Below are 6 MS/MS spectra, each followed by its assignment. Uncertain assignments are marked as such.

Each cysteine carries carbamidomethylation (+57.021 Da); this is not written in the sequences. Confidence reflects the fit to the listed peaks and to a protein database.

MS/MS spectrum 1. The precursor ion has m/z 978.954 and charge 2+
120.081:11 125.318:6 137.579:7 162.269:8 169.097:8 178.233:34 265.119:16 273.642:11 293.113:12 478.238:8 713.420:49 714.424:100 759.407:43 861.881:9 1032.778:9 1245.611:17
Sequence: EYFNSAGSLNDPALEMAK
Estimated confidence: 60%
Alternatives: none
Neutral mass: 1955.893 Da
Labelled peaks: 759.407 y7, 1245.611 y12, 265.119 a2, 293.113 b2, 120.081 immonium F, 478.238 y4

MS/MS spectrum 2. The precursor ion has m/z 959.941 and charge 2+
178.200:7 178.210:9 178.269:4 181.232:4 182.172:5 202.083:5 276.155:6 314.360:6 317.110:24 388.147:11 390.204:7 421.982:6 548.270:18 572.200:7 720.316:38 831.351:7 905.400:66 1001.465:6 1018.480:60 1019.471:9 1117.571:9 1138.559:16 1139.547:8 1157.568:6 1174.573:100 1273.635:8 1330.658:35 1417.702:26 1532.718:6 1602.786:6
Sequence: DSNANSGVGVLGQGDSANEK
Estimated confidence: 99%
Alternatives: none
Modified residues: none
Neutral mass: 1917.867 Da
Labelled peaks: 1174.573 y12, 905.400 y9, 1018.480 y10, 720.316 y7, 1330.658 y14, 1417.702 y15, 317.110 b3, 548.270 y5, 388.147 b4, 1117.571 y11, 1273.635 y13, 390.204 y3, 831.351 y8-NH3, 572.200 b6-NH3, 1602.786 y17, 276.155 y2, 1001.465 y10-NH3, 202.083 int. SN

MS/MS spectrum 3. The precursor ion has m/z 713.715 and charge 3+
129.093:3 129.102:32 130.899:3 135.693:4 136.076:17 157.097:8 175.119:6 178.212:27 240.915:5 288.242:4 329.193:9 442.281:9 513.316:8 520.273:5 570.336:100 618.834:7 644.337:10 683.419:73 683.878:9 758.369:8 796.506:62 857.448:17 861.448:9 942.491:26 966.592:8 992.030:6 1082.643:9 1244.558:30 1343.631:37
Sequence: GVVSEEEAEKDAVIIGAIGPR
Estimated confidence: 99%
Alternatives: none
Modified residues: none
Neutral mass: 2138.123 Da
Labelled peaks: 570.336 y6, 683.419 y7, 796.506 y8, 1343.631 b13, 129.102 a2, 1244.558 b12, 942.491 y18^2, 329.193 y3, 442.281 y4, 513.316 y5, 157.097 b2, 992.030 y19^2, 175.119 y1

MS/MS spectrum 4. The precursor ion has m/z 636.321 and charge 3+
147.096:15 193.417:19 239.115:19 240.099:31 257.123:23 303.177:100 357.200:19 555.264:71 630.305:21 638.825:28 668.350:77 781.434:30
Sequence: QQQTQQQQQIIHDQR
Estimated confidence: 90%
Alternatives: none
Modified residues: none
Neutral mass: 1905.941 Da
Labelled peaks: 303.177 y2, 668.350 y5, 555.264 y4, 240.099 b2-NH3, 781.434 y6, 638.825 y10-NH3^2, 257.123 b2, 239.115 b2-H2O

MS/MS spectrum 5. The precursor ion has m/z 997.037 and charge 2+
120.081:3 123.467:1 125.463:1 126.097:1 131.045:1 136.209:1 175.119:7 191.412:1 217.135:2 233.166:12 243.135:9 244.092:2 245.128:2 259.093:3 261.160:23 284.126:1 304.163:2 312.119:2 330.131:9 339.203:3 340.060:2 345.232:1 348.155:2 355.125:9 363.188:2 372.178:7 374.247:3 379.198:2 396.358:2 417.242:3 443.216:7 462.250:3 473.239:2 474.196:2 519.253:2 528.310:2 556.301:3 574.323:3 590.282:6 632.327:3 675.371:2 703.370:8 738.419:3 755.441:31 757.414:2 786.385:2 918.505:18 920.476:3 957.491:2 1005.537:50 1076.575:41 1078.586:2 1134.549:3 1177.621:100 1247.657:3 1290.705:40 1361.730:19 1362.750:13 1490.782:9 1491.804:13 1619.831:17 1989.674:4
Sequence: FLIEEAITASYPLQIER
Estimated confidence: 99%
Alternatives: none
Modified residues: none
Neutral mass: 1992.059 Da
Labelled peaks: 1177.621 y10, 1005.537 y8, 1076.575 y9, 1290.705 y11, 755.441 y6, 261.160 b2, 1361.730 y12, 918.505 y7, 1619.831 y14, 233.166 a2, 243.135 int. IE, 330.131 int. EEA, 1490.782 y13, 703.370 b6, 175.119 y1, 372.178 int. IEE, 443.216 int. IEEA, 738.419 y6-NH3, 120.081 immonium F, 259.093 int. EE, 374.247 b3, 632.327 b5, 417.242 y3, 339.203 int. PLQ, 304.163 y2, 675.371 a6, 312.119 int. EEA-H2O, 348.155 int. SYP

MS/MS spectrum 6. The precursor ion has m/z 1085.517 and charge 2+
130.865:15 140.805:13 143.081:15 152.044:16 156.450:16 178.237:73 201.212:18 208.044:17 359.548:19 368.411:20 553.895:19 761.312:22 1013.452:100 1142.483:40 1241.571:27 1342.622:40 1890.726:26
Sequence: ALQPGM(+15.99)TLTVEPGCYFVDR
Estimated confidence: 60%
Alternatives: none
Neutral mass: 2169.019 Da
Labelled peaks: 1013.452 y8, 1342.622 y11, 1142.483 y9, 1241.571 y10

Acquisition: The study covers Spodoptera frugiperda and Trichoplusia ni. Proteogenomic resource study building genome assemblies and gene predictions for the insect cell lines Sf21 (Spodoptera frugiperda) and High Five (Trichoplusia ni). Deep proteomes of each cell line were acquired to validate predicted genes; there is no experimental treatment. Cleavage enzyme: trypsin. Peaks come from MaxQuant's processed lists, in which most multiply charged fragments are given as 1+.